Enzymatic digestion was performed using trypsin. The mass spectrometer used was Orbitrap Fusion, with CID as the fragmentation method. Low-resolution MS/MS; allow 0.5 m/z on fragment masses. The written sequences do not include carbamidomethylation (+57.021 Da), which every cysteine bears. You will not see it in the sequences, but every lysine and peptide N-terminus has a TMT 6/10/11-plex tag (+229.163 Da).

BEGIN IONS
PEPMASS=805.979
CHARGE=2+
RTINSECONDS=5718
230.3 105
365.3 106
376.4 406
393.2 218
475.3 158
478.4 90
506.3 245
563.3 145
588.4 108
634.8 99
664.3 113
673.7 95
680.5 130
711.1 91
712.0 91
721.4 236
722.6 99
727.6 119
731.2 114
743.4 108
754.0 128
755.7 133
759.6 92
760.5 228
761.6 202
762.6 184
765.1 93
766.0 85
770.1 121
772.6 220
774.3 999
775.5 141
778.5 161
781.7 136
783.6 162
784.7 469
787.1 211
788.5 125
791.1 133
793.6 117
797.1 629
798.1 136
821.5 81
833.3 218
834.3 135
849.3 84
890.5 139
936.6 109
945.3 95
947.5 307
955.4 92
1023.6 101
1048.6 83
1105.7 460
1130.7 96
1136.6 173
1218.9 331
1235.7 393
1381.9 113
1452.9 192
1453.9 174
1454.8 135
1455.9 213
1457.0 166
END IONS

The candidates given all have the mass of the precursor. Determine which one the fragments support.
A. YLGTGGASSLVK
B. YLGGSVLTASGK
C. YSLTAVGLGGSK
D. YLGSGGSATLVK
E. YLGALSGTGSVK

A

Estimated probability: 99%
Matched peaks: 365.3: a1, 376.4: y1, 393.2: b1, 475.3: y2, 478.4: a2, 506.3: b2, 563.3: b3, 588.4: y3, 664.3: b4, 721.4: b5, 760.5: b6-H2O, 778.5: b6, 797.1: precursor-H2O^2+, 833.3: y6, 834.3: y6 iso1, 849.3: b7, 890.5: y7, 936.6: b8, 947.5: y8, 1023.6: b9, 1048.6: y9, 1105.7: y10, 1136.6: b10, 1218.9: y11, 1235.7: b11